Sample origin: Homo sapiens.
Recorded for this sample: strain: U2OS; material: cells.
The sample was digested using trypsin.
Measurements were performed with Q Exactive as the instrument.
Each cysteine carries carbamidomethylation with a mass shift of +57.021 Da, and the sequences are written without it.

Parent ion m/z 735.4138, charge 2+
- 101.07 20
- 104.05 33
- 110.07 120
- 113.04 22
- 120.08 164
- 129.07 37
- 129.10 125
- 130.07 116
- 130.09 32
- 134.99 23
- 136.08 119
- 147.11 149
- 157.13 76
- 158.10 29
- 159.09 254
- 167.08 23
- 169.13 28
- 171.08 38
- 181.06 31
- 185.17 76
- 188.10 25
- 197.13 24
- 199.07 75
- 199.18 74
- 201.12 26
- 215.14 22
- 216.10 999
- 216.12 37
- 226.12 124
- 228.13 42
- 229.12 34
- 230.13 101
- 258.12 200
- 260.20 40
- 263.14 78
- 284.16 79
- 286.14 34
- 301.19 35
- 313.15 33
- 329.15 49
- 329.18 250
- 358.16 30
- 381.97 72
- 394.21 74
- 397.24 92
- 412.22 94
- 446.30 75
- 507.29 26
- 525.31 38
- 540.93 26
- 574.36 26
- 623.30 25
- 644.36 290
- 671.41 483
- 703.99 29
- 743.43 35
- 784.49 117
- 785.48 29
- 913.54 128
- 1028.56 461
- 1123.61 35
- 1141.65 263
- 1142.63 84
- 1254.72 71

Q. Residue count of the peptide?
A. 13 residues in total.

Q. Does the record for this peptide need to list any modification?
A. The answer is no.

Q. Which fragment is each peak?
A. 147.11 y1, 260.20 y2, 446.30 y4, 574.36 y5, 671.41 y6, 784.49 y7, 913.54 y8, 1028.56 y9, 1141.65 y10, 216.10 b2, 329.18 b3, 129.10 y1-H2O, 130.09 y1-NH3, 199.07 b2-NH3, 188.10 a2, 301.19 a3, 201.12 int LD-CO, 226.12 int PQ, 228.13 int NL, 229.12 int LD, 313.15 int PQS, 358.16 int LDE, 412.22 int PQSV, 525.31 int PQSVL, 101.07 immonium Q

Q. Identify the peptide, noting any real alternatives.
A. TNLLDELPQSVLK
Conf.: 0.99
Not ruled out: none